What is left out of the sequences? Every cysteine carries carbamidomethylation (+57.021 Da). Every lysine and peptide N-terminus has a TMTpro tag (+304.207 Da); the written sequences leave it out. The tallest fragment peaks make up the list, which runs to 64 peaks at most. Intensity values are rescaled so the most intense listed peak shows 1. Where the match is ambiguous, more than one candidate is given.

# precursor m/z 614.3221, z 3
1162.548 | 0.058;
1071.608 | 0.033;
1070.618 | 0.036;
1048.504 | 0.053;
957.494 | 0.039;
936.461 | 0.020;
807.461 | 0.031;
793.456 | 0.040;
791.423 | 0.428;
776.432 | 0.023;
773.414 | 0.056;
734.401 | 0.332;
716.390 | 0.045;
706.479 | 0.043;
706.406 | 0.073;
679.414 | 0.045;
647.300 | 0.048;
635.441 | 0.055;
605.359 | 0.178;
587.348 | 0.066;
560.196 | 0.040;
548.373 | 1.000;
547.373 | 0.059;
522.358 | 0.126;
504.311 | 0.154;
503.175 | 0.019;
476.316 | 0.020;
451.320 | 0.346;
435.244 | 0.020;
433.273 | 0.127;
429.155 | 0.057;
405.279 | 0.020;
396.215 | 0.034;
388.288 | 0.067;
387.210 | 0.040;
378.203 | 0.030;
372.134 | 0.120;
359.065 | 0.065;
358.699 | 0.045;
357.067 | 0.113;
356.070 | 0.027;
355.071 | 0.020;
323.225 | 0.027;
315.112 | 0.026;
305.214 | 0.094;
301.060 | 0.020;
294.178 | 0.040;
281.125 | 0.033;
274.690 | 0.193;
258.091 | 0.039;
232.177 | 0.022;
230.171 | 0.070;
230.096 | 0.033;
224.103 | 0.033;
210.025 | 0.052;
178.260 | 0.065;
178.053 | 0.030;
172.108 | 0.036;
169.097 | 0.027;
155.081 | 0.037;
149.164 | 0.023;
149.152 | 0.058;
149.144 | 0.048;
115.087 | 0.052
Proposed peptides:
#1 QATEGPCNMPK - 99%
PTMs: only the fixed ones
Elemental formula: C65[13C]14H131N17[15N]4O24S2
Theoretical neutral mass: 1839.9468 Da
Precursor error: -1.3 ppm
Explained intensity: 70%
Cleavages seen: 9 of 10
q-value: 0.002
Source protein: Enoyl-CoA delta isomerase 2 (Eci2, Q9WUR2)
Position in protein: 69-79
Organism: Mus musculus
Interpreted peaks:
int GP	155.081
int PC-CO	230.096
int PC	258.091
y2++	274.690
whole tag	305.214
int GPC	315.112
int PCN	372.134
a1	405.279
int GPCN	429.155
b1	433.273
y1	451.320
a2	476.316
int PCNM	503.175
b2	504.311
y2	548.373
b3-H2O	587.348
b3	605.359
y3	679.414
a4	706.406
b4-H2O	716.390
b4	734.401
b5-H2O	773.414
y4-NH3	776.432
b5	791.423
y4	793.456
y5-NH3	936.461
b7	1048.504
b8	1162.548

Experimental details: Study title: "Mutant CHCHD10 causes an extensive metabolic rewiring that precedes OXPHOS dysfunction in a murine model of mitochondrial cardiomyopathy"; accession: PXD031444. Sample organism: Mus musculus. Conditions of this sample: material: heart. The digest was prepared with trypsin. The instrument was Orbitrap Fusion Lumos, and the fragmentation method was HCD.